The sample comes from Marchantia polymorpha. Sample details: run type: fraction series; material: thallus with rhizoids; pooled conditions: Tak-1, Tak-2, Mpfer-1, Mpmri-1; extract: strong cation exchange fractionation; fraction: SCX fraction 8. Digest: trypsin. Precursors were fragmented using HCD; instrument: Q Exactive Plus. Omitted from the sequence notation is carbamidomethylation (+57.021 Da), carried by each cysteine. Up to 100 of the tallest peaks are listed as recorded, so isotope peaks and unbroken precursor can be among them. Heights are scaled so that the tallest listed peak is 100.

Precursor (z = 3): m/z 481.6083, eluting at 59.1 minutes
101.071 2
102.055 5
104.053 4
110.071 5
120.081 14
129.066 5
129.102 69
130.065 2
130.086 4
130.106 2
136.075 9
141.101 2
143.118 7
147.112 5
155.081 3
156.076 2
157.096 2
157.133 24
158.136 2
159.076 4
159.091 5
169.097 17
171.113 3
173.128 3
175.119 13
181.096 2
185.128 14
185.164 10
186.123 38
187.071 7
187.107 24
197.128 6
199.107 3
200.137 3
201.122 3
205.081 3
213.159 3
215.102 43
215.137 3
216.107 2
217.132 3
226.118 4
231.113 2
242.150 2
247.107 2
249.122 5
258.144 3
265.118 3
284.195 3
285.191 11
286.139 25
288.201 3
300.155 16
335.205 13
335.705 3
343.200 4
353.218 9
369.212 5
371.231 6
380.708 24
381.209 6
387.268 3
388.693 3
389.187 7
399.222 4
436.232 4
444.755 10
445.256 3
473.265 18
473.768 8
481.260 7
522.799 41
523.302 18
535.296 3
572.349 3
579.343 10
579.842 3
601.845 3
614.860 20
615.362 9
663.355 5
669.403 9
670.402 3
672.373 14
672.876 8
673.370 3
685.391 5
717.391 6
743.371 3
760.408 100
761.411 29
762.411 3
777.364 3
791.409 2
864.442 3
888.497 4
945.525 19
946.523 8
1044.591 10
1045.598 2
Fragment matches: 760.408 y6; 129.102 int VG-CO; 215.102 b2; 522.799 y9 2+; 186.123 int GK; 761.411 y6 iso1; 286.139 b3; 380.708 y6 2+; 187.107 a2; 157.133 int AI-CO; 614.860 y11 2+; 945.525 y8; 473.265 y8 2+; 523.302 y9 2+ iso1; 300.155 int DAI; 185.128 int AI; 120.081 imm. F; 672.373 y12 2+; 175.119 y1; 285.191 int VGK; 579.343 y10 2+; 444.755 y7 2+; 1044.591 y9; 185.164 int IV-CO; 615.362 y11 2+ iso1; 946.523 y8 iso1; 672.876 y12 2+ iso1; 473.768 y8 2+ iso1; 187.071 int DA; 381.209 y6 2+ iso1; 371.231 a4; 663.355 y5; 226.118 int PQ; 399.222 b4; 436.232 y3; 888.497 y7; 159.076 int DA-CO; 535.296 y4; 579.842 y10 2+ iso1; 445.256 y7 2+ iso1; 284.195 int AIV; 762.411 y6 iso2; 258.144 a3; 213.159 int IV; 216.107 b2 iso1; 157.096 int VG; 130.106 int VG-CO iso1; 1045.598 y9 iso1; 101.071 imm. Q; 158.136 int AI-CO iso1
Candidate sequences:
#1 VDAIVGKPQVNFR [0.99]
PTMs: none
Molecular formula: C65H107N19O18
Intensity explained: 77%
Measured neutral mass: 1441.803 Da
Order taken from the database: N11-F12